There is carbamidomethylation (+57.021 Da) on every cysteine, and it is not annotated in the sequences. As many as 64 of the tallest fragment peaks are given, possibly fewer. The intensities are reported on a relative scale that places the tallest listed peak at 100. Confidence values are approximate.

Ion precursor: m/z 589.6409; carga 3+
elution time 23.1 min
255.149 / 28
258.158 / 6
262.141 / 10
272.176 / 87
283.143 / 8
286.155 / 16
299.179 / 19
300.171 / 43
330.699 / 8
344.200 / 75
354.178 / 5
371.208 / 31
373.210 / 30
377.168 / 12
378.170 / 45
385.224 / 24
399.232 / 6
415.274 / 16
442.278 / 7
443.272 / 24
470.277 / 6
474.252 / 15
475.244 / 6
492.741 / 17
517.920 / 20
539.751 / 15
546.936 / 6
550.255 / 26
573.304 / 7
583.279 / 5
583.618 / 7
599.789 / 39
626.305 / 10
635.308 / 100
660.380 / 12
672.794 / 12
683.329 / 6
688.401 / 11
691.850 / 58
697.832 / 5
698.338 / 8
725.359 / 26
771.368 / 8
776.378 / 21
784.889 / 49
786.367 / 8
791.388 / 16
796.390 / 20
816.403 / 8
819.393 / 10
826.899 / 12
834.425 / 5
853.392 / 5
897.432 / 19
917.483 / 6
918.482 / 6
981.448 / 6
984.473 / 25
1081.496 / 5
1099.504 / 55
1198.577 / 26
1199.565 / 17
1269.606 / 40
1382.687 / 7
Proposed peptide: VVWLAVDSTAHNTPEK
Certainty: 99%
PTMs: none
Chemical formula: C79H123N21O25
Error: +0.5 ppm
Bond coverage: 11 of 15
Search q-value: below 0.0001
Stretches of unproven order: S8-T9, H11-N12, P14-K16
Assignments: 258.158 is internal VW-CO, 272.176 is internal WL-CO, 286.155 is internal VW, 300.171 is internal WL, 354.178 is y6-H2O++, 371.208 is internal WLA, 373.210 is y3, 385.224 is b3, 470.277 is internal VWLA, 474.252 is y4, 492.741 is y9++, 550.255 is y10++, 599.789 is y11++, 626.305 is y12-H2O++, 635.308 is y12++, 691.850 is y13++, 725.359 is y6, 776.378 is y14-NH3++, 784.889 is y14++, 796.390 is y7, 834.425 is y15++, 984.473 is y9, 1081.496 is y10-H2O, 1099.504 is y10, 1198.577 is y11, 1269.606 is y12, 1382.687 is y13

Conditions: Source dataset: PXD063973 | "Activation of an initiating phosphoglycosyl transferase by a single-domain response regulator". Derived from Myxococcus xanthus DK 1622. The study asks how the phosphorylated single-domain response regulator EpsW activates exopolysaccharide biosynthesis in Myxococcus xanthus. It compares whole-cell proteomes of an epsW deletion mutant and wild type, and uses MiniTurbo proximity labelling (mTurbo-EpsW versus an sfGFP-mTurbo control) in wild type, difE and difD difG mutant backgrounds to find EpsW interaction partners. Sample conditions: strain: DK1622 background; material: cells. The peptides come from proteins digested with trypsin. The measurements used Orbitrap Exploris 480 as the mass spectrometer and HCD for fragmentation.